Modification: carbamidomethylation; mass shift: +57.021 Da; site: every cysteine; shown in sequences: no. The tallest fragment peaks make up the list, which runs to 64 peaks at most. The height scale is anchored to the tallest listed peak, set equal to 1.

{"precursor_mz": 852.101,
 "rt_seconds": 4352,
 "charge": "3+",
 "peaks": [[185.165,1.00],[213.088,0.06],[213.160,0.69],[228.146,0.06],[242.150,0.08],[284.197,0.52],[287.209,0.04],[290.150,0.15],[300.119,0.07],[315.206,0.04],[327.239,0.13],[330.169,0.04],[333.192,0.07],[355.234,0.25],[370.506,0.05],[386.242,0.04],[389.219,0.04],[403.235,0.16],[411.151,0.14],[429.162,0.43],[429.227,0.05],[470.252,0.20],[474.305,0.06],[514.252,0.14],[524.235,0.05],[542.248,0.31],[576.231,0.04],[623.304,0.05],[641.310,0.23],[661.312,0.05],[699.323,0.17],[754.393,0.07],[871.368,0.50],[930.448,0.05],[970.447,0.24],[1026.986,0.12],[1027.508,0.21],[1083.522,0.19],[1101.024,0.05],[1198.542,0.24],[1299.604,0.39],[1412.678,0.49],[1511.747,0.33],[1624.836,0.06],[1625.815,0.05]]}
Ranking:
* LVAAFPDSEIVLTDLVGDNDHWK - confident
PTMs: none; Elemental formula: C116H176N28O37; Calculated mass: 2553.2751 Da; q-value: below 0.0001; Source protein: BolA-related transcriptional regulator (CCNA_02589, A0A0H3CCI0); Location: 12-34; Measured neutral mass: 2553.281 Da; Order taken from the database: L1-V2, P6-E9, G17-D18, N19-D20, W22-K23
Assigned peaks: y_2 (333.192), y_3 (470.252), y_5 (699.323), y_7 (871.368), y_8 (970.447), y_9 (1083.522), y_10 (1198.542), y_11 (1299.604), y_12 (1412.678), y_13 (1511.747), y_14 (1624.836), y_18^2 (1026.986), b_2 (213.160), b_3 (284.197), b_4 (355.234), b_9 (930.448), a_2 (185.165), a_4 (327.239), internal-PD (213.088), internal-VAA (242.150), internal-AAF (290.150), internal-PDS (300.119), internal-SEI (330.169), internal-VAAF (389.219), internal-PDSE (429.162), internal-PDSEI (542.248), internal-PDSEIV (641.310)

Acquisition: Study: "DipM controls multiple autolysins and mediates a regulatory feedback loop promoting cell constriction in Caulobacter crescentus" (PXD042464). The sample is from Caulobacter vibrioides. Recorded for this sample: strain: NA1000 derivative; material: cells; extract: anti-FLAG co-immunoprecipitation after formaldehyde crosslinking. Peptides were generated by digestion with trypsin. MS instrument: Q Exactive Plus | fragmentation: HCD.